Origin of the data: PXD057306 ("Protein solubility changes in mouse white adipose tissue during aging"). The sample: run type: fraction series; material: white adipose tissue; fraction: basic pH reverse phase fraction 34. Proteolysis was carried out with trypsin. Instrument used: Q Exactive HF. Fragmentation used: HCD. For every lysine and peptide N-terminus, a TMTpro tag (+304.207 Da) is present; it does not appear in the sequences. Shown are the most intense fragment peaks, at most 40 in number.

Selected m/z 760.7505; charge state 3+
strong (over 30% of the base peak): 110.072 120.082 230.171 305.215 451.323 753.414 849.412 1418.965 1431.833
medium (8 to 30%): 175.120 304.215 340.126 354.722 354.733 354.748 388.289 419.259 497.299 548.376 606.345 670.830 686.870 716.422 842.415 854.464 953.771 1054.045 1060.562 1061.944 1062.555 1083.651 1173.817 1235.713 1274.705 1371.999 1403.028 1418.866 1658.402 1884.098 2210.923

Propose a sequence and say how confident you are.
NEWDPVIEWAEKR
Probability correct: 0.98
Alternative assignments: none in contention

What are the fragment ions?
y1 +R 175.120
y2²⁺ +K 304.215
y5²⁺ +WAE 497.299
y7 +IE 1235.713
y9 +PV 1431.833
y9²⁺ 716.422
b1 +N 419.259
b4 +EWD 849.412
tag ion 305.215

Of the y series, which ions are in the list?
y1, y2, y5, y7 and y9.